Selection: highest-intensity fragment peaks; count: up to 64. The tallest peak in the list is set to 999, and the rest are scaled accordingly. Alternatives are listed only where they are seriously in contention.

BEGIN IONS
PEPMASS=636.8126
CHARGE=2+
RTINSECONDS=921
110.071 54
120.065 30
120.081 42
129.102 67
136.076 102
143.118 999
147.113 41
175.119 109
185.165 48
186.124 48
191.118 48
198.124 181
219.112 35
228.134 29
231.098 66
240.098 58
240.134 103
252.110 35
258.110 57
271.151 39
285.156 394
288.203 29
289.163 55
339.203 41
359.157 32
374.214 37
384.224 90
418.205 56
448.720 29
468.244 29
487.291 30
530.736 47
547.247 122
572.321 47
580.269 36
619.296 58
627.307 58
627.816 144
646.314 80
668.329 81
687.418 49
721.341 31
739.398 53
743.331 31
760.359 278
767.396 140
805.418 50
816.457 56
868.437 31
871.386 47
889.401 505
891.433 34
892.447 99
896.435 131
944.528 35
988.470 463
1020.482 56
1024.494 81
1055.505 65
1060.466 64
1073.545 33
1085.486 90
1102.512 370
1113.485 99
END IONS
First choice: [+57.0215]-INVENVEENR (70%)
Fragment matches: 143.118 a1, 175.119 y1, 271.151 y2-H2O, 285.156 b2, 289.163 y2, 384.224 b3, 418.205 y3, 547.247 y4, 627.307 b5, 646.314 y5, 743.331 y6-NH3, 760.359 y6, 871.386 y7-H2O, 889.401 y7, 988.470 y8, 1085.486 y9-NH3, 1102.512 y9

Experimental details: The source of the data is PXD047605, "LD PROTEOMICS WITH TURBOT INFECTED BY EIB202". Sample source (organism): Scophthalmus maximus. Peptides were produced with trypsin as the protease. Recorded with HCD fragmentation (instrument: Q Exactive HF).